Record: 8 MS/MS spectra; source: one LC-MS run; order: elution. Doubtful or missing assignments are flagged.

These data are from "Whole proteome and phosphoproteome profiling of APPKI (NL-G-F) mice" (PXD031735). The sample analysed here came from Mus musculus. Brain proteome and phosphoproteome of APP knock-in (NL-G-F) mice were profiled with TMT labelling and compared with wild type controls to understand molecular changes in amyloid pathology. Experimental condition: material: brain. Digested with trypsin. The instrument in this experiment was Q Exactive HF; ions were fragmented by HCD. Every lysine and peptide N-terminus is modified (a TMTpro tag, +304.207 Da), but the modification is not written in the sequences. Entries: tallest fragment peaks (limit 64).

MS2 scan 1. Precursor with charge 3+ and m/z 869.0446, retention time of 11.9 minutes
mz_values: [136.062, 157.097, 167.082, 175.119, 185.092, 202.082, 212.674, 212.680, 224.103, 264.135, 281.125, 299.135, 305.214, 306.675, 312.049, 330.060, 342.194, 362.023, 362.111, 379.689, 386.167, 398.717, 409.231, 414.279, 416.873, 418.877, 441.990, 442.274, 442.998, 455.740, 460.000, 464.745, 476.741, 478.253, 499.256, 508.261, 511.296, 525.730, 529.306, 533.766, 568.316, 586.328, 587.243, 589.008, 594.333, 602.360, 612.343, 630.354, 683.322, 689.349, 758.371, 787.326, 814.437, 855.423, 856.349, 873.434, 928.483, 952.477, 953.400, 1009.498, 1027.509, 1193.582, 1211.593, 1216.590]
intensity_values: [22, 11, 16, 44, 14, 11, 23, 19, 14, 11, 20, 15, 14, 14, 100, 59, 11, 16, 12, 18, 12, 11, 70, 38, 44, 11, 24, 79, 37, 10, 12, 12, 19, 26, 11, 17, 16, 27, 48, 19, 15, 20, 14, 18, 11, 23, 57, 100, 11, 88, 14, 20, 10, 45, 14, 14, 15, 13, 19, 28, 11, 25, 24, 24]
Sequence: HSTPSNSSNPSGPPS(ph)PNS(ph)PHR - 65% or HSTPSNSSNPS(ph)GPPSPNS(ph)PHR - 10% or HSTPSNSS(ph)NPSGPPSPNS(ph)PHR - 10% or HSTPSNS(ph)SNPSGPPSPNS(ph)PHR - 10%
The fragments leave the site open.
Source protein: Serine/threonine-protein kinase MRCK beta (Cdc42bpb, Q7TT50)
Ions assigned (top candidate): 630.354 -> b_3; 689.349 -> y_6-H3PO4; 442.274 -> b_1; 409.231 -> y_3; 612.343 -> b_3-H2O; 529.306 -> b_2; 175.119 -> y_1; 414.279 -> a_1; 525.730 -> y_9-H3PO4++; 478.253 -> y_4-H3PO4; 1216.590 -> b_9; 602.360 -> a_3; 787.326 -> y_6; 281.125 -> int. PSN-H2O; 953.400 -> y_8-H3PO4; 508.261 -> b_7++; 167.082 -> int. PS-H2O; 511.296 -> b_2-H2O; 928.483 -> b_6; 299.135 -> int. PSN; 305.214 -> tag ion; 587.243 -> int. PSNSSN; 306.675 -> b_3-H2O++; 185.092 -> int. PS; 856.349 -> y_7-H3PO4; 464.745 -> b_6++; 386.167 -> int. PSNS; 362.111 -> int. PPS(ph); 202.082 -> int. SN; 499.256 -> b_7-H2O++; 157.097 -> int. PS-CO; 398.717 -> b_5-H2O++; 814.437 -> b_5; 455.740 -> b_6-H2O++

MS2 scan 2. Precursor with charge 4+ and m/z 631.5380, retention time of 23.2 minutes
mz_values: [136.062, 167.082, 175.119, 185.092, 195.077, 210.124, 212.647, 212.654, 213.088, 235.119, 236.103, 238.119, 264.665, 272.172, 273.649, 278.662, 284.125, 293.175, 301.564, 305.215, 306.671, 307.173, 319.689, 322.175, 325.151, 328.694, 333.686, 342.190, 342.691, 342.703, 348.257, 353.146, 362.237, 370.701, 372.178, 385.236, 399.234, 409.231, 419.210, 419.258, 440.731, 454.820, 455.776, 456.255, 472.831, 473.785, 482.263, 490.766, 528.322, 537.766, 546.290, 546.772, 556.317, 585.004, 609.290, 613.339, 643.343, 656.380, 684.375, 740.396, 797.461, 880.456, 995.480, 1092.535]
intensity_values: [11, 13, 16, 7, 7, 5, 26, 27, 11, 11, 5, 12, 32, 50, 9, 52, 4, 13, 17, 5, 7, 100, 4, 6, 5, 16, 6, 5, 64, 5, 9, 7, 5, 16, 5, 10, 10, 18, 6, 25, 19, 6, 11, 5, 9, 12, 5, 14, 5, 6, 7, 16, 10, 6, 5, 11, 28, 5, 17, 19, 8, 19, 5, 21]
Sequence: GGHGAINS(ph)PSAPDAS(ph)PPHHPR - 98%
Mass error: +2.0 ppm
Source protein: non-specific serine/threonine protein kinase (Lmtk3, A0A3B2WCD2)
Ions assigned: 307.173 -> b_4++; 342.691 -> b_5++; 278.662 -> b_3++; 272.172 -> y_2; 643.343 -> y_5; 419.258 -> b_2; 1092.535 -> y_10-H3PO4; 440.731 -> y_8-H3PO4++; 880.456 -> y_8-H3PO4; 740.396 -> y_6; 409.231 -> y_3; 684.375 -> b_5; 175.119 -> y_1; 546.772 -> y_10-H3PO4++; 370.701 -> y_6++; 490.766 -> b_8-H3PO4++; 167.082 -> int. PS-H2O; 613.339 -> b_4; 235.119 -> int. PH; 213.088 -> int. PD; 399.234 -> b_6++; 556.317 -> b_3; 273.649 -> y_4++; 797.461 -> b_6; 185.092 -> int. PS; 546.290 -> y_4; 322.175 -> y_5++; 333.686 -> b_5-H2O++; 305.215 -> tag ion; 656.380 -> a_5; 528.322 -> a_3; 362.237 -> b_1; 372.178 -> int. PHH; 995.480 -> y_9-H3PO4; 456.255 -> b_7++; 284.125 -> int. APD

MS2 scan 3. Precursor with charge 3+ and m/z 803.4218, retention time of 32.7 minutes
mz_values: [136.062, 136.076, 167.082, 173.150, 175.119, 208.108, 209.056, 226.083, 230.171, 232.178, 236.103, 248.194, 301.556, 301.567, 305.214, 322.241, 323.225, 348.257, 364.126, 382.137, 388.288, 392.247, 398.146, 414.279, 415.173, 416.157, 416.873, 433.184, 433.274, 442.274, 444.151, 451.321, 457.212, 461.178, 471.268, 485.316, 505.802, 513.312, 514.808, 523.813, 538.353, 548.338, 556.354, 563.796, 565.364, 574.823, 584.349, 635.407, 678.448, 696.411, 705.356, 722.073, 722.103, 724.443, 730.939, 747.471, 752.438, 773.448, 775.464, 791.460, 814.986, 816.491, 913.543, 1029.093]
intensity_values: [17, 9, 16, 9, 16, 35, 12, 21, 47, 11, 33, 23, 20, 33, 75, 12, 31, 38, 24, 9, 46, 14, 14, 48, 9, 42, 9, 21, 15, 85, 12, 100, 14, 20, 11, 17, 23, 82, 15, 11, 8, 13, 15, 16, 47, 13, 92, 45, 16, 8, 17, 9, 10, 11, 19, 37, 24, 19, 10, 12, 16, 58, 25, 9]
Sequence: HAAPAPS(ph)AKSS(ph)PSK - 80% or HAAPAPS(ph)AKS(ph)SPSK - 15%
The fragments leave the site open.
Source protein: Dihydropyrimidinase-related protein 1 (Crmp1, P97427)
Ions assigned (top candidate): 451.321 -> y_1; 584.349 -> b_3; 442.274 -> b_1; 513.312 -> b_2; 305.214 -> tag ion; 414.279 -> a_1; 635.407 -> y_3; 752.438 -> b_5; 485.316 -> a_2; 556.354 -> a_3; 791.460 -> y_5-H3PO4; 724.443 -> a_5; 538.353 -> y_2

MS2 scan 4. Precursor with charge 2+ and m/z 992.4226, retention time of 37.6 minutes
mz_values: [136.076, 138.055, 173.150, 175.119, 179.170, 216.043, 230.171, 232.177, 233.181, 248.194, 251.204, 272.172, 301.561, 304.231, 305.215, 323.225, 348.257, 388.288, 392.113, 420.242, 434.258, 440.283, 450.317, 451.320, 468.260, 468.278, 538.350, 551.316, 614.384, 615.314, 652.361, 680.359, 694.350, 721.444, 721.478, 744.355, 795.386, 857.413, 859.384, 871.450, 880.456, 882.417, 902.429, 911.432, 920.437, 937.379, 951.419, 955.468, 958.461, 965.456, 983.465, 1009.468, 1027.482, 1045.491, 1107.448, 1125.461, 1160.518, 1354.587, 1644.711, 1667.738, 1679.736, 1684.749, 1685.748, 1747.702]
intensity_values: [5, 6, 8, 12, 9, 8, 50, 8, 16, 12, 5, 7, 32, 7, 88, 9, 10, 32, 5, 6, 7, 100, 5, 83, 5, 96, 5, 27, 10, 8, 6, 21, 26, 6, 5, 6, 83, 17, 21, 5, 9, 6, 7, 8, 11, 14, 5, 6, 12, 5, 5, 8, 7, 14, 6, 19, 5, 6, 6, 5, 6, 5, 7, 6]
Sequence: YM(ox)EDS(ph)TYY(ph)K - 85% or YM(ox)EDS(ph)TY(ph)YK - 10%
The fragments leave the site open.
Mass error: +1.8 ppm
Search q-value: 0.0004
Source protein: Focal adhesion kinase 1 (Ptk2, P34152)
Ions assigned (top candidate): 440.283 -> a_1; 468.278 -> b_1; 305.215 -> tag ion; 451.320 -> y_1; 795.386 -> b_4-CH4SO; 551.316 -> b_2-CH4SO; 694.350 -> y_2; 680.359 -> b_3-CH4SO; 859.384 -> b_4; 1125.461 -> y_5; 857.413 -> y_3; 958.461 -> y_4; 216.043 -> imm. Y(ph); 615.314 -> b_2; 1027.482 -> y_5-H3PO4; 744.355 -> b_3; 1107.448 -> y_5-H2O; 136.076 -> imm. Y; 392.113 -> int. M(ox)ED

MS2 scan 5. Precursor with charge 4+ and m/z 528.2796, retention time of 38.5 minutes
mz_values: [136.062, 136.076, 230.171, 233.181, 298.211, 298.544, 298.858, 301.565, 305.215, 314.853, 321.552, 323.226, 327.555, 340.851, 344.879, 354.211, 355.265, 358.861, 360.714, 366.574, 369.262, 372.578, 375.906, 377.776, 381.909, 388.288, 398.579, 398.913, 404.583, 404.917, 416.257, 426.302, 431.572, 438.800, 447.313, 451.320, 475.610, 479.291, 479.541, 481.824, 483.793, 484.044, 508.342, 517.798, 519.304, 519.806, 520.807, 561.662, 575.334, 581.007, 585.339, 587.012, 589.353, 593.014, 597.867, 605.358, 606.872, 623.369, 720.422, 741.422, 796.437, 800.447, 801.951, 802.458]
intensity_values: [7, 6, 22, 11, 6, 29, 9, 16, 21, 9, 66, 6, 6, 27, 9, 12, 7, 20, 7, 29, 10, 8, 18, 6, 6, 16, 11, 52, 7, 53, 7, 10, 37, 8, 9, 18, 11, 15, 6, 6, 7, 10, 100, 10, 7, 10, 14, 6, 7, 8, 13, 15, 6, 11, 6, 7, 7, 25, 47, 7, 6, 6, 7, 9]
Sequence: KRS(ph)YS(ph)PDGK - 80% or KRS(ph)Y(ph)SPDGK - 10% or KRSY(ph)S(ph)PDGK - 5%
The fragments leave the site open.
Ions assigned (top candidate): 508.342 -> y_2; 720.422 -> y_4; 298.544 -> b_2+++; 623.369 -> y_3; 305.215 -> tag ion; 451.320 -> y_1; 354.211 -> b_3+++; 369.262 -> b_1++; 447.313 -> b_2++; 438.800 -> b_2-NH3++; 605.358 -> y_3-H2O; 360.714 -> y_4++; 481.824 -> b_3-H3PO4++; 136.076 -> imm. Y

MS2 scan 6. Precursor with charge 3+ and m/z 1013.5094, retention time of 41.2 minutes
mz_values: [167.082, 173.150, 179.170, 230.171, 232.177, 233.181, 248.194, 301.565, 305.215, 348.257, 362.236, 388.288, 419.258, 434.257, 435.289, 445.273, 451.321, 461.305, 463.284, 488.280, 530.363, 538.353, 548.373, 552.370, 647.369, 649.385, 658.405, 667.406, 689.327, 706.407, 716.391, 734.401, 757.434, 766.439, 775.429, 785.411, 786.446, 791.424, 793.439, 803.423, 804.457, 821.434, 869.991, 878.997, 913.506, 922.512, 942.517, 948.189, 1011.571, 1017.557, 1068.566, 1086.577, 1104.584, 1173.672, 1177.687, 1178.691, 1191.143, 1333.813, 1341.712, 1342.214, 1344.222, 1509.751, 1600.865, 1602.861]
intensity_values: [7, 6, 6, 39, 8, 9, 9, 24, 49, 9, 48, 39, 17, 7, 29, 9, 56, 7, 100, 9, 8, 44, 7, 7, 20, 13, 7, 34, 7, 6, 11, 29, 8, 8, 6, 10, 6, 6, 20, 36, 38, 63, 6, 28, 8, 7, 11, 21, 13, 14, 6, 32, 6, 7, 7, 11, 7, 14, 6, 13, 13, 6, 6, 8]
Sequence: GTPSSSPVS(ph)PQES(ph)PKHESK - 98%
Mass error: +2.7 ppm
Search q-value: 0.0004
Source protein: Sorbin and SH3 domain-containing protein 1 (Sorbs1, Q62417)
Ions assigned: 463.284 -> b_2; 821.434 -> b_6; 451.321 -> y_1; 305.215 -> tag ion; 362.236 -> b_1; 538.353 -> y_2; 804.457 -> y_4; 803.423 -> b_6-H2O; 1086.577 -> b_9-H3PO4; 435.289 -> a_2; 734.401 -> b_5; 878.997 -> y_10-H3PO4++; 793.439 -> a_6; 647.369 -> b_4; 1017.557 -> b_8; 1333.813 -> y_6; 649.385 -> y_3-H2O; 716.391 -> b_5-H2O; 445.273 -> b_2-H2O; 766.439 -> y_8-H3PO4++; 530.363 -> int. PK; 658.405 -> y_6-H2O++; 786.446 -> y_4-H2O; 706.407 -> a_5

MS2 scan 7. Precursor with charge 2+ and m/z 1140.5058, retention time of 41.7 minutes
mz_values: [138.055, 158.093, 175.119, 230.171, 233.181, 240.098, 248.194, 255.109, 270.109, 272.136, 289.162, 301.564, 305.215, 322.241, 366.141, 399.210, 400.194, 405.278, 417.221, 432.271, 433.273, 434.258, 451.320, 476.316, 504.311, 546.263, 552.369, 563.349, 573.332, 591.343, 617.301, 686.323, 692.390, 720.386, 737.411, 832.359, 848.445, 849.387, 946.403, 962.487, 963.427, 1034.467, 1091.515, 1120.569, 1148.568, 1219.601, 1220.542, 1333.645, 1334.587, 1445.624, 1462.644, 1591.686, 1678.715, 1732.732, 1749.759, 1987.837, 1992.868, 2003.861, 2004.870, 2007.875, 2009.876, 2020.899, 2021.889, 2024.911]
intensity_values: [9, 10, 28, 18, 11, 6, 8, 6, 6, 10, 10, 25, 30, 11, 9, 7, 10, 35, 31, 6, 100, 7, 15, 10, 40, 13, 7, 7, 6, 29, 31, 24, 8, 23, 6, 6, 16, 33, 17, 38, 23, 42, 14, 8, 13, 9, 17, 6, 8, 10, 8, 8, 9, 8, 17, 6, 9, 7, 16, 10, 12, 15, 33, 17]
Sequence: QASEQNWANYS(ph)AEQNR - 99%
Mass error: +1.8 ppm
Source protein: Gap junction alpha-1 protein (Gja1, P23242)
Ions assigned: 433.273 -> b_1; 1034.467 -> y_9-H3PO4; 504.311 -> b_2; 962.487 -> b_6; 405.278 -> a_1; 849.387 -> y_7-H3PO4; 617.301 -> y_5; 417.221 -> y_3; 305.215 -> tag ion; 591.343 -> b_3; 175.119 -> y_1; 686.323 -> y_6-H3PO4; 720.386 -> b_4; 963.427 -> y_8-H3PO4; 1220.542 -> y_10-H3PO4; 1749.759 -> y_15-H3PO4; 848.445 -> b_5; 1091.515 -> prec-H3PO4++; 1148.568 -> b_7; 546.263 -> y_4; 158.093 -> y_1-NH3; 289.162 -> y_2; 272.136 -> y_2-NH3; 476.316 -> a_2; 400.194 -> y_3-NH3; 1678.715 -> y_14-H3PO4; 1219.601 -> b_8; 1591.686 -> y_13-H3PO4; 1120.569 -> a_7; 1462.644 -> y_12-H3PO4; 1334.587 -> y_11-H3PO4; 692.390 -> a_4; 399.210 -> y_3-H2O; 563.349 -> a_3; 1333.645 -> b_9; 573.332 -> b_3-H2O

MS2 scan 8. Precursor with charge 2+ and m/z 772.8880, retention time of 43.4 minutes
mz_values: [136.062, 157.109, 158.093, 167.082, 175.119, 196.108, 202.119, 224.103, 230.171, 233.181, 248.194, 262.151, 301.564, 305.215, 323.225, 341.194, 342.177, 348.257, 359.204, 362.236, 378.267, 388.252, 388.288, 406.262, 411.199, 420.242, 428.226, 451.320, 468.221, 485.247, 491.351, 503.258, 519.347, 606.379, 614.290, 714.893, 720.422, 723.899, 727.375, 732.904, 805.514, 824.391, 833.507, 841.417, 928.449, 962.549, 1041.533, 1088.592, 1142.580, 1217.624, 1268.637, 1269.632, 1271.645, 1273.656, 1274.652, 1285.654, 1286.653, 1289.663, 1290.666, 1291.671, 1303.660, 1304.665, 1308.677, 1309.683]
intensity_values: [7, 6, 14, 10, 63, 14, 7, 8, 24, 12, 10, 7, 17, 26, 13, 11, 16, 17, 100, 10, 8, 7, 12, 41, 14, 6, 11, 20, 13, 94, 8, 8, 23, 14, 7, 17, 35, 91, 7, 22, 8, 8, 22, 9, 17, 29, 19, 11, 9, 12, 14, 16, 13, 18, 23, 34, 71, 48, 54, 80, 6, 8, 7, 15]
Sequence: TISNLEGS(ph)PSR - 99%
Mass error: +3.0 ppm
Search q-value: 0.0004
Source protein: ERC protein 2 (Erc2, Q6PH08)
Ions assigned: 359.204 -> y_3; 485.247 -> y_5-H3PO4; 723.899 -> prec-H3PO4++; 175.119 -> y_1; 406.262 -> b_1; 720.422 -> b_4; 962.549 -> b_6; 305.215 -> tag ion; 519.347 -> b_2; 833.507 -> b_5; 1041.533 -> y_10-H3PO4; 928.449 -> y_9-H3PO4; 342.177 -> y_3-NH3; 158.093 -> y_1-NH3; 606.379 -> b_3; 428.226 -> y_4-H3PO4; 1088.592 -> b_8-H3PO4; 341.194 -> y_3-H2O; 841.417 -> y_8-H3PO4; 805.514 -> a_5; 378.267 -> a_1; 491.351 -> a_2; 727.375 -> y_7-H3PO4; 614.290 -> y_6-H3PO4; 262.151 -> y_2; 157.109 -> y_1-H2O